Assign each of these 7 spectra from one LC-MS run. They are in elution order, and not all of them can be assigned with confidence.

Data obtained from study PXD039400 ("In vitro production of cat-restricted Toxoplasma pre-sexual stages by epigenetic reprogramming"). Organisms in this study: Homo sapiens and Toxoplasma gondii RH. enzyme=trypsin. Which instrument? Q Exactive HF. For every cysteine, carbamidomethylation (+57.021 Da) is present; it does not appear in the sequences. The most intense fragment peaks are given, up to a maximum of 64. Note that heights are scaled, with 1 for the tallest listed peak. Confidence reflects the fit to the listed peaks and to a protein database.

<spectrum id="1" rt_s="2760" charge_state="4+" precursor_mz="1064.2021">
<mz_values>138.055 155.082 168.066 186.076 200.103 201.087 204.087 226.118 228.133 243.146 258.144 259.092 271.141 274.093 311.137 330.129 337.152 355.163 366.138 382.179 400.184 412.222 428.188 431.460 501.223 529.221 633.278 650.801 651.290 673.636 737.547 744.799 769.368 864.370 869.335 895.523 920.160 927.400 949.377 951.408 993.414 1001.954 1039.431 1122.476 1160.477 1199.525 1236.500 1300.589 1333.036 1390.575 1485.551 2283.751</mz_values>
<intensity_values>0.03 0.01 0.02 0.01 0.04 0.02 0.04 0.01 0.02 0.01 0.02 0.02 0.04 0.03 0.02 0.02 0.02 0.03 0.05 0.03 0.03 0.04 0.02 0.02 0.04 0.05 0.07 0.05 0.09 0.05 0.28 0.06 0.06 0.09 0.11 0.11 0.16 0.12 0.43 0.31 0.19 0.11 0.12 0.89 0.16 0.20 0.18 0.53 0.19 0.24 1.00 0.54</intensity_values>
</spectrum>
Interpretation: AGAAEEETQGTGQQDGGPPSKEEM[+15.9949]KGEN[+0.9840]GENEEACEEVEK at M+1 (prob. 0.40); or AGAAEEETQGTGQQDGGPPSKEEM[+15.9949]KGENGENEEACEEVEK at M+2 (prob. 0.15)
Interpreted peaks for the leading candidate:
y7	864.370
y8	993.414
y9	1122.476
y10	1236.500
y25^2	1390.575
y25^3	927.400
b3	200.103
b4	271.141
b5	400.184
b6	529.221
y2-H2O	258.144
b5-H2O	382.179
a4	243.146
int AEE	330.129

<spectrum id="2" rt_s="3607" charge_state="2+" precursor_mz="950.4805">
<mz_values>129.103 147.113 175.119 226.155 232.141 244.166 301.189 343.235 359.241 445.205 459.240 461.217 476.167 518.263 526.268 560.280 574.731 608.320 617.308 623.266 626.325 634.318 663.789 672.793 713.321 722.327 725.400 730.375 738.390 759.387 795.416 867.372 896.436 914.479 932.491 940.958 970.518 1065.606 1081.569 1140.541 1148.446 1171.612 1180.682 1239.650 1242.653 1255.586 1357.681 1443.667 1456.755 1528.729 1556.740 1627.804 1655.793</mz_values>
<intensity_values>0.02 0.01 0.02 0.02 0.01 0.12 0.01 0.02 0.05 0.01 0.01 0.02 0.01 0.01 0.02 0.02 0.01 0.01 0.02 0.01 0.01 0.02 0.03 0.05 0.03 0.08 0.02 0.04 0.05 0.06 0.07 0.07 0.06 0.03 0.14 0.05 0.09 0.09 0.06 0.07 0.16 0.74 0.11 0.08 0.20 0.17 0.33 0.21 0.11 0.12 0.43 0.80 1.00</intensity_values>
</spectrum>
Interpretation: DSDSADQSEGRPVVLVPK at M+1 (prob. 0.85)
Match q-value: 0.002
Interpreted peaks:
y1	147.113
y2	244.166
y3	343.235
y11	1180.682
b5	476.167
b11	1148.446
b11^2	574.731
b13^2	672.793
b14^2	722.327
b15	1556.740
b16	1655.793
y1-H2O	129.103
y2-H2O	226.155
b13-H2O^2	663.789
b14-H2O^2	713.321
a15	1528.729
a16	1627.804
p-H2O^2	940.958

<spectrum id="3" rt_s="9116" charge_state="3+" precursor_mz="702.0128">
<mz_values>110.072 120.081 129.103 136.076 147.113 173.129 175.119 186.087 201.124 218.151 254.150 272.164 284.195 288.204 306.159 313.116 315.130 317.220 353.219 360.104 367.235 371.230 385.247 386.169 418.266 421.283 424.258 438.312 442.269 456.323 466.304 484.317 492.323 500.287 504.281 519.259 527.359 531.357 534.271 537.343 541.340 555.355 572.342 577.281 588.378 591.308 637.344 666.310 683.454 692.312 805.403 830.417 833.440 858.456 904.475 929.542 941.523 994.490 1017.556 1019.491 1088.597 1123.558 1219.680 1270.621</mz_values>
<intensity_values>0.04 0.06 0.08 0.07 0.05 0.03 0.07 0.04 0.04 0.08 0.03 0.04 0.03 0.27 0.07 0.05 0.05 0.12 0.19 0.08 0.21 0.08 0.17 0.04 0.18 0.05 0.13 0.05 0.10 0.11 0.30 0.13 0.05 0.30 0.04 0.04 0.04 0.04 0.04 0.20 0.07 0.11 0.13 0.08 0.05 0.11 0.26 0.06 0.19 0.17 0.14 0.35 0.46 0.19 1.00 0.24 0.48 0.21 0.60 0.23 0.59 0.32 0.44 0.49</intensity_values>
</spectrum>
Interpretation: GGESIFGGKFEDEIHPDLR at M+1 (prob. 0.90)
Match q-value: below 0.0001
Protein: Peptidyl-prolyl cis-trans isomerase (BN1205_017840, B9PHW7)
Interpreted peaks:
y1	175.119
y2	288.204
y4	500.287
y5	637.344
y8	994.490
y9	1123.558
y10	1270.621
y14^2	830.417
b4-H2O	313.116
imm. H	110.072
imm. F	120.081

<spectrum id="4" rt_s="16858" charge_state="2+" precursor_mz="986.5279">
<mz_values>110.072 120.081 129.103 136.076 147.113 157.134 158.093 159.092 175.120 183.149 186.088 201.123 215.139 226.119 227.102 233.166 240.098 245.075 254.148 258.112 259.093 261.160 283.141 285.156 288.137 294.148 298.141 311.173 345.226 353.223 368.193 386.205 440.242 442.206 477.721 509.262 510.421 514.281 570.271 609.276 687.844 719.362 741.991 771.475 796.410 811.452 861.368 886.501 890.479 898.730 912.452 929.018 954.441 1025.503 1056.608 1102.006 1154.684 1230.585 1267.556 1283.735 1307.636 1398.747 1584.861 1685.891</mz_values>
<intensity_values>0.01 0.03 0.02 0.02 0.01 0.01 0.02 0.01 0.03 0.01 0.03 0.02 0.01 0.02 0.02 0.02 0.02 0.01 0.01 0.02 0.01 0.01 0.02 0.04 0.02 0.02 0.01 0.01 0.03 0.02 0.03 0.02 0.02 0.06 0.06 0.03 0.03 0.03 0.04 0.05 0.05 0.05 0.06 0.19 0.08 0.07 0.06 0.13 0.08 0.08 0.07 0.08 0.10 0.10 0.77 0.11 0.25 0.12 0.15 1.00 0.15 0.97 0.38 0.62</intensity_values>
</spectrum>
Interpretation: NAVTWDGGIGLDEALLGIR at M+2 (prob. 0.99)
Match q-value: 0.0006
Protein: Methyltransferase domain-containing protein (BN1205_078485, A0A0F7UWQ0)
Interpreted peaks:
y1	175.120
y3	345.226
y7	771.475
y8	886.501
y10	1056.608
y13	1283.735
y16	1685.891
b2	186.088
b3	285.156
b4	386.205
b4-H2O	368.193
b10-NH3	954.441
a2	158.093
int VT	201.123
int DE	245.075
int TW	288.137
imm. W	159.092

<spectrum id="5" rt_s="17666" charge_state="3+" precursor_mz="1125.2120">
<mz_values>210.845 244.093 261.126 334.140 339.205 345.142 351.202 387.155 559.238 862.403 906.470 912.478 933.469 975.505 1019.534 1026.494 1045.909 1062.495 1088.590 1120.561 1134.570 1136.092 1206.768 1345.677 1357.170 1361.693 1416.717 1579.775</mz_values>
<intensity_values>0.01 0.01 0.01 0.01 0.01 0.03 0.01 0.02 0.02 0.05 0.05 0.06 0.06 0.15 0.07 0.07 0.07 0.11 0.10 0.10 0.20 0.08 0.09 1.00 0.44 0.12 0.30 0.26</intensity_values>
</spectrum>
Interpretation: TAGDVDTPMESPGLALTHYAPCLPCMLIVSR at M+1 (prob. 0.90)
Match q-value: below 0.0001
Interpreted peaks:
y8	975.505
y9	1088.590
y11	1345.677
y12	1416.717
y13	1579.775
y24^2	1357.170
b4	345.142
b6	559.238
y6-NH3^2	351.202
int AGD	244.093
int PGLA	339.205

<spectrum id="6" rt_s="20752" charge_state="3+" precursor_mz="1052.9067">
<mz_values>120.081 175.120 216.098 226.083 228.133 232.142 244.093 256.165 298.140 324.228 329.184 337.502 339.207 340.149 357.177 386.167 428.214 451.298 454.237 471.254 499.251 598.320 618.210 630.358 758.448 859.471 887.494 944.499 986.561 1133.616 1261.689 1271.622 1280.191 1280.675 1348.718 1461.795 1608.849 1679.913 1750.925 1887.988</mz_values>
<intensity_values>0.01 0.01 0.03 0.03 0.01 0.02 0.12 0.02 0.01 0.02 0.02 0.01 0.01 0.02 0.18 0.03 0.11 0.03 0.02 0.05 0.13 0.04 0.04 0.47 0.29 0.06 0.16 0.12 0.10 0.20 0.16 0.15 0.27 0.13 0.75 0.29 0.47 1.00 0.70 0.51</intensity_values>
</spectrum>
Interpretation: NELAAVTTLVQQHAAFISQFVEKPTTVGR at M+1 (prob. 0.80); or NELAAVTTLVQ[+0.9840]QHAAFISQFVEKPTTVGR (prob. 0.10); or NELAAVTTLVQQ[+0.9840]HAAFISQFVEKPTTVGR (prob. 0.10)
Protein: Putative transmembrane protein (BN1205_013650, A0A0F7UTX0)
Interpreted peaks for the leading candidate:
y1	175.120
y2	232.142
y6	630.358
y7	758.448
y8	887.494
y9	986.561
y10	1133.616
y11	1261.689
y12	1348.718
y13	1461.795
y14	1608.849
y15	1679.913
y16	1750.925
y17	1887.988
y17^2	944.499
b2	244.093
b3	357.177
b4	428.214
b5	499.251
b6	598.320
b2-H2O	226.083
b3-NH3	340.149
a2	216.098
a3	329.184
a5	471.254
int VQ	228.133
int LAA	256.165
imm. F	120.081

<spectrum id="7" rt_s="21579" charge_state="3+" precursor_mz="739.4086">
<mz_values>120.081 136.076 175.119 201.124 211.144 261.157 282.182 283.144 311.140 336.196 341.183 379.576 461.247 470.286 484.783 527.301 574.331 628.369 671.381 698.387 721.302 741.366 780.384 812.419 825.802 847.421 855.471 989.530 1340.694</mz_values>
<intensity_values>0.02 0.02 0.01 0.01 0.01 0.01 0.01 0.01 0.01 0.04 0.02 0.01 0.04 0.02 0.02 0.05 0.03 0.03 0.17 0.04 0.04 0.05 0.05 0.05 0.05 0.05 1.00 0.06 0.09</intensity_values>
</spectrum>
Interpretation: ATSVLLM[+15.9949]DLSSLLPSPLAASGR at M+1 (prob. 0.90)
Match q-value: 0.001
Protein: HEAT repeat-containing protein 1 (BN1205_095120, B6KAG9)
Interpreted peaks:
y1	175.119
y5	461.247
y6	574.331
y7	671.381
y7^2	336.196
y9	855.471
y10^2	484.783
b8	847.421
b4-H2O	341.183
int LS	201.124
int LP	211.144
int PLA	282.182